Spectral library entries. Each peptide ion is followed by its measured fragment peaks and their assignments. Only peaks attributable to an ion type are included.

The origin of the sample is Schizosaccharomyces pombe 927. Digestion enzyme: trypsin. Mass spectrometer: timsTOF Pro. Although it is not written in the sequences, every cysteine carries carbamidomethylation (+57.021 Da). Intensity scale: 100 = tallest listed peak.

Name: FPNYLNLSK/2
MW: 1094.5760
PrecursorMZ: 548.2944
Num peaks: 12
375.16 19 int. PNY
426.24 15 y7²⁺
461.27 16 y4
474.76 16 y8²⁺
488.25 14 int. PNYL
505.24 17 int. NYLN
574.36 25 y5
602.29 26 int. PNYLN
737.42 65 y6
834.44 29 y7-NH3
851.46 100 y7
948.51 17 y8
P(correct): 99%

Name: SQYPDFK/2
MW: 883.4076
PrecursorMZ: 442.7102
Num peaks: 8
261.12 10 int. YP
294.18 47 y2
409.20 47 y3
489.24 10 y4-NH3
506.26 100 y4
651.32 14 y5-H2O
669.32 86 y5
780.37 54 y6-NH3
P(correct): 99%

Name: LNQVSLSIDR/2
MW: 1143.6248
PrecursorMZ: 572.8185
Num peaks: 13
273.12 5 y2-NH3
290.14 14 y2
328.20 5 a3
339.16 13 b3-NH3
356.19 5 b3
473.23 3 y4-NH3
490.26 15 y4
507.77 3 y9-NH3²⁺
603.35 24 y5
690.38 100 y6
771.44 6 y7-H2O
789.45 44 y7
917.51 24 y8
P(correct): 99%

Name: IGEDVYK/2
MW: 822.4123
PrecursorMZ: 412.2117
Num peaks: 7
302.10 32 int. GED
310.18 30 y2
401.17 11 int. GEDV
409.24 11 y3
524.27 8 y4
653.32 14 y5
710.34 100 y6
P(correct): 99%

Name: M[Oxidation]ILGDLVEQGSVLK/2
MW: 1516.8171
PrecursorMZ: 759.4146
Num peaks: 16
233.13 61 a2
260.20 27 y2
261.12 45 b2
310.21 33 b3-CH4SO
374.21 100 b3
399.23 17 int. ILGD
446.29 20 y4
503.32 39 y5
546.27 26 b5
614.35 17 y6-NH3
631.36 48 y6
742.41 19 y7-H2O
859.49 62 y8
1087.59 18 y10
1144.62 55 y11
1257.71 73 y12
P(correct): 99%

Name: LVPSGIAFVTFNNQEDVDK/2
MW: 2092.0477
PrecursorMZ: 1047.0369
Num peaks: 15
355.20 9 int. PSGI
361.20 3 y3
426.24 5 int. PSGIA
476.23 5 y4
573.30 12 int. PSGIAF
605.28 3 y5
638.39 11 b7
733.34 5 y6
785.45 4 b8
847.39 3 y7
884.54 5 b9
1108.50 8 y9
1209.56 5 y10
1308.61 4 y11
1880.90 100 y17
P(correct): 99%